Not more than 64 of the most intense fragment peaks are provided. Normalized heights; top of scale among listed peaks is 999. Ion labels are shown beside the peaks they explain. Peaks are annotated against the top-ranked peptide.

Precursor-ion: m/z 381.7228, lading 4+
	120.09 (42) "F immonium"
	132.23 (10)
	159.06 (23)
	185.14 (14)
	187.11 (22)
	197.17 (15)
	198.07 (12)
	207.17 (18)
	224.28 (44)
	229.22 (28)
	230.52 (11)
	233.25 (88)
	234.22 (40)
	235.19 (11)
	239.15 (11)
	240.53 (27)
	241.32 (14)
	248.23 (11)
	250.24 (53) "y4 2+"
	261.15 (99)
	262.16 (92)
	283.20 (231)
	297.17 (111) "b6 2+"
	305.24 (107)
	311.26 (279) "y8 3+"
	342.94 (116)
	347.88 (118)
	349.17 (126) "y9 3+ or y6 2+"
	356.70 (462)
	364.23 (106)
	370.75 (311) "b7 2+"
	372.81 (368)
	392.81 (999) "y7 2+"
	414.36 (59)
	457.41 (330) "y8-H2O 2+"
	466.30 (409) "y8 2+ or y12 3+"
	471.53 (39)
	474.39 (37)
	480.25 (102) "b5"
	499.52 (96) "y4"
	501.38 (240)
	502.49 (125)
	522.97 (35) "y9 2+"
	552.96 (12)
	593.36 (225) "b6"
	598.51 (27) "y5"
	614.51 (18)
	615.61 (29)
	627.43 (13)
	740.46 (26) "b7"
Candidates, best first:
* GAHVDLFSVVPVKR, probability 0.90
Formula: C70H114N20O18 | Monoisotopic mass: 1522.8620 Da | Error: +0.1 ppm | Matched intensity: 54% | Bonds covered: 5 of 13 | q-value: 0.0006 | Protein match: succinate dehydrogenase (sdhA, A0A0H3K851) | Protein positions: 26-39 | Precursor neutral mass: 1522.862 Da | Residues the ladder does not order: G1-D5, S8-V9, P11-R14

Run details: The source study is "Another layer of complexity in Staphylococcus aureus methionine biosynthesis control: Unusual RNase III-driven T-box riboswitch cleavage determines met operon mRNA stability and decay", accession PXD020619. Taxon: Staphylococcus aureus subsp. aureus str. Newman. Sample conditions: strain: Newman; material: cells; medium: chemically defined medium without methionine; treatment: methionine addition after methionine deprivation; dose: 10 mM methionine. Proteolysis: trypsin. Fragment masses are of low resolution, good to about 0.5 m/z.